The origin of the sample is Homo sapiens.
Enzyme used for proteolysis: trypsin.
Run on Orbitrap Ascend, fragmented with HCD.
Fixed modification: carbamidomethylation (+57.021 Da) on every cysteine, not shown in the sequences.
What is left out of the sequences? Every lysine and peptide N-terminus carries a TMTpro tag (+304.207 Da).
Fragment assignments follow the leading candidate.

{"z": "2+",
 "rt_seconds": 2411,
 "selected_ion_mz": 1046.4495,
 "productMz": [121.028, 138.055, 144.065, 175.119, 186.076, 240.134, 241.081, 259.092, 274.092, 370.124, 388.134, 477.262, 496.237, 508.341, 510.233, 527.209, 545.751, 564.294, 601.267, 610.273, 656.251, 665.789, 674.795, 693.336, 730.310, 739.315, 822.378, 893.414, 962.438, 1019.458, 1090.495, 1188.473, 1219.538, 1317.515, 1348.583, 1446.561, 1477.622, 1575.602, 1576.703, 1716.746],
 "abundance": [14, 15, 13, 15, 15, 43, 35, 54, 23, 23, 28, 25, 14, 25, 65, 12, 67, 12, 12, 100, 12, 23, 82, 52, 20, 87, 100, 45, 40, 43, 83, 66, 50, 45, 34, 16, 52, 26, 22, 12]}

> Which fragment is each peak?
  477.26 b2 +GD
  564.29 b3 +S
  693.34 b4 +E
  822.38 b5 +E
  893.41 b6 +A
  1188.47 b9 +S[Phospho]GA
  1317.52 b10 +E
  1446.56 b11 +E
  1575.60 b12 +E
  962.44 b7-H3PO4
  1019.46 b8-H3PO4
  1090.50 b9-H3PO4
  1219.54 b10-H3PO4
  1348.58 b11-H3PO4
  1477.62 b12-H3PO4
  1576.70 b13-H3PO4
  241.08 internal EE-H2O
  259.09 internal EE
  370.12 internal EEE-H2O
  388.13 internal EEE

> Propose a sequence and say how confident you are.
GDSEEAS[Phospho]GAEEEVGTVAA - 99%